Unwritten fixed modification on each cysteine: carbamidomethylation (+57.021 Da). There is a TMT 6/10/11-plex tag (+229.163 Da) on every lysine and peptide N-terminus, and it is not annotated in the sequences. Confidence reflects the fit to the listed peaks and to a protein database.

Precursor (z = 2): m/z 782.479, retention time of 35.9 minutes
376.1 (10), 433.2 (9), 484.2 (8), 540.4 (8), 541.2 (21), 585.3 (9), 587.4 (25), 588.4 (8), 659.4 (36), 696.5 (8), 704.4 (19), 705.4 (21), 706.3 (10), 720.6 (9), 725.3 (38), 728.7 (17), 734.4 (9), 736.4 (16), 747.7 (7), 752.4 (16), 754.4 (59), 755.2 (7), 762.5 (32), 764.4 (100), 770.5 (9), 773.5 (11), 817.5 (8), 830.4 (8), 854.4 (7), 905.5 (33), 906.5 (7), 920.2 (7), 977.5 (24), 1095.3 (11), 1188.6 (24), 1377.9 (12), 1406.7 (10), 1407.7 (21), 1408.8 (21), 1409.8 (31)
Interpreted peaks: 376.1 [y1 +K] | 659.4 [y4 +PGE] | 830.4 [y6 +GN] | 977.5 [y7 +F] | 587.4 [b1 +K] | 734.4 [b2 +F] | 905.5 [b4 +GN] | 1188.6 [b7 +PGE] | 588.4 [b1+i] | 906.5 [b4+i]
Proposed peptide: KFGNPGEK (prob. 0.99)
Elemental formula: C63[13C]12H121N14[15N]3O18; Explained intensity: 25%; Bond coverage: 4 of 7; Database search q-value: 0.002; Source protein: Probable ATP-dependent RNA helicase DDX5 (DDX5, P17844); Location: 33-40; Order not fixed by the main ion series: G3-N4, P5-E7

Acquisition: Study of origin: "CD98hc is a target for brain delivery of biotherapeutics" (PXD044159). Source species: Homo sapiens. Digestion protease: trypsin. Acquisition details: instrument Orbitrap Fusion, fragmentation CID. The fragment scans are low resolution (about ±0.5 m/z).